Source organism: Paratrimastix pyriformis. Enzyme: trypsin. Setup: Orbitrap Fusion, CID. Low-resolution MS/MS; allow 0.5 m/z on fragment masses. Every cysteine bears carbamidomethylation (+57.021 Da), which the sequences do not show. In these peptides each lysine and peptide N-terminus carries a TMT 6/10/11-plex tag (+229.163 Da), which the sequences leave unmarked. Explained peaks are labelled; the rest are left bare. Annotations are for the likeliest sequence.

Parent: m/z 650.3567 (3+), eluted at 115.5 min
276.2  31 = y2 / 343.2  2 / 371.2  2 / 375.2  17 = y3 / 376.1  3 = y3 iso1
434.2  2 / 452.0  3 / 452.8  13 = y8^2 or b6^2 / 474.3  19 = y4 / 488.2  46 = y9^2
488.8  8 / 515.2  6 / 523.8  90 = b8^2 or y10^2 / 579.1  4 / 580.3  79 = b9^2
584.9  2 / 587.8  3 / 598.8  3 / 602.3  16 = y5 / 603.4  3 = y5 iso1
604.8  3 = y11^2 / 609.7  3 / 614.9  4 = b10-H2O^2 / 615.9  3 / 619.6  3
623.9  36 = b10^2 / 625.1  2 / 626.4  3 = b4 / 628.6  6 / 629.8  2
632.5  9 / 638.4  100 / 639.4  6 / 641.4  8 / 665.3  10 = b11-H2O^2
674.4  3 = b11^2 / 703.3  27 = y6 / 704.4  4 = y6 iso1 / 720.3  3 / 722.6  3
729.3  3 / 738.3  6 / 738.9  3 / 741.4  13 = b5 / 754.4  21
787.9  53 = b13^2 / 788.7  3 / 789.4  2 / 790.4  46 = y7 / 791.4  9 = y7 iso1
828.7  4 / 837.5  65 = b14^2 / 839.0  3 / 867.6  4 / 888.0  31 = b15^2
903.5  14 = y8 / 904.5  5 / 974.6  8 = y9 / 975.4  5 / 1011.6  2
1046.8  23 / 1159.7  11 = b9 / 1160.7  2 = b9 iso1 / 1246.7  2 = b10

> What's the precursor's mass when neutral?
By the relation M = (m/z − 1.00728) × 3, M is 1948.048 Da.

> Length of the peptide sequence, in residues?
A total of 16 residues.

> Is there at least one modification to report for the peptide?
None to report.

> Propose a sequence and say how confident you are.
DAPLDYAAISTQVVTR
Reliability: 99%

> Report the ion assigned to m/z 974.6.
The peak at m/z 974.6 is the ion y9, which here means the last 9 residues (AISTQVVTR), charge 1+.

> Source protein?
Uncharacterized protein (PAPYR_2312, A0ABQ8UQ33), residues 65 to 80.

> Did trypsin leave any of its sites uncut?
The peptide contains none.

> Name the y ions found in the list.
y2, y3, y4, y5, y6, y7, y8, y9 and y11.